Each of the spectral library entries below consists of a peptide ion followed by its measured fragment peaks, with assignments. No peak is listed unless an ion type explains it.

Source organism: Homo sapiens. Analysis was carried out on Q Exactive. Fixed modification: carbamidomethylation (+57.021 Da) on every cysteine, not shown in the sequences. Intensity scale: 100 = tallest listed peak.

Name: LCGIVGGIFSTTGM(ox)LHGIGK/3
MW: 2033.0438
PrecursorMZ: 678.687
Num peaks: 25
147.112 37 y1
159.112 72 y3^2
187.107 30 y2-17
204.134 77 y2
228.133 22 int GGI
246.127 27 a2
274.120 56 b2
299.207 19 y3-18
318.178 21 int GIF
327.202 19 int GIVG
331.143 100 b3
374.239 32 y4
511.299 26 y5
632.823 28 y12^2
746.381 27 y15^2
795.921 29 y16^2
828.437 25 y8
880.977 20 y18^2
881.469 24 y18^2 iso1
929.484 32 y9
1030.537 31 y10
1117.565 44 y11
1200.648 20 y12-64
1264.647 26 y12
1491.750 17 y15
Probability: 99%

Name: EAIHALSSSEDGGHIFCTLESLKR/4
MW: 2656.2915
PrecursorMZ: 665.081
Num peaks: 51
201.086 15 b2
209.103 10 int HA
252.169 13 y4^2
303.213 11 y2
307.683 10 y5-18^2
316.689 9 y5^2
373.231 8 y6^2
416.296 11 y3
433.218 10 b4-18
451.229 17 b4
468.587 9 y11^3
503.329 59 y4
504.253 14 b5-18
506.600 21 y13^3
522.266 21 b5
544.942 9 y14^3
577.306 11 y9^2
586.788 22 y21^4
587.038 23 y21^4 iso1
614.363 8 y5-18
615.057 7 y22^4
616.966 7 y16^3
617.344 13 b6-18
632.371 100 y5
633.845 15 y10^2
635.350 19 b6
660.577 40 prec-18^4
660.826 56 prec-17^4
687.305 7 b14-18^2
696.309 14 b14^2
702.376 9 y11^2
704.377 8 b7-18
722.382 11 b7
745.456 22 y6
752.856 10 b15^2
759.398 22 y13^2
782.047 19 y21^3
816.909 34 y14^2
826.387 12 b16^2
846.505 13 y7
872.429 7 y15-18^2
881.432 14 y15^2
906.404 11 b17^2
924.946 16 y16^2
947.920 18 b18-18^2
956.928 12 b18^2
968.464 16 y17^2
1006.534 11 y8
1011.980 24 y18^2
1153.599 19 y9
1266.688 7 y10
Probability: 99%

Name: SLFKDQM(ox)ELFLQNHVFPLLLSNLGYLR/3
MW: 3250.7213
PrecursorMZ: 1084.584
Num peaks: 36
276.169 28 int FK
348.191 8 b3
351.176 5 b6-18^2
391.197 6 int FKD
591.309 15 b5
719.374 7 b6
735.408 5 y6
821.477 8 y14^2
822.446 15 y7
866.412 8 b7
874.425 26 b14^2
874.925 31 b14^2 iso1
923.958 22 b15^2
935.533 19 y8
968.852 6 y24^3
997.492 21 b16^2
1017.868 10 y25^3
1048.613 12 y9
1049.601 6 y9 iso1
1063.250 22 prec-64^3
1072.599 6 y18^2
1078.903 14 prec-17^3
1108.514 10 b9
1129.145 5 y19^2
1161.689 6 y10
1255.609 8 b10
1258.748 100 y11
1331.207 6 y22^2
1356.715 9 y23-64^2
1368.687 6 b11
1388.729 18 y23^2
1405.813 98 y12
1496.731 5 b12
1504.880 24 y13
1610.793 11 b13
1641.929 8 y14
Probability: 99%

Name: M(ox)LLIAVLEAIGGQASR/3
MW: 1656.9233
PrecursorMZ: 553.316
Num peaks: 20
157.133 7 int IA-28
171.113 3 int AV
175.119 6 y1
185.128 3 int IA
233.131 4 a2
243.132 10 int LE
261.126 5 b2
333.187 7 y3
344.687 5 y7^2
374.211 9 b3
487.294 5 b4
518.267 18 y5
558.334 9 b5
575.288 100 y6
657.396 22 b6
688.372 24 y7
759.404 15 y8
770.479 11 b7
888.451 7 y9
899.522 4 b8
Probability: 99%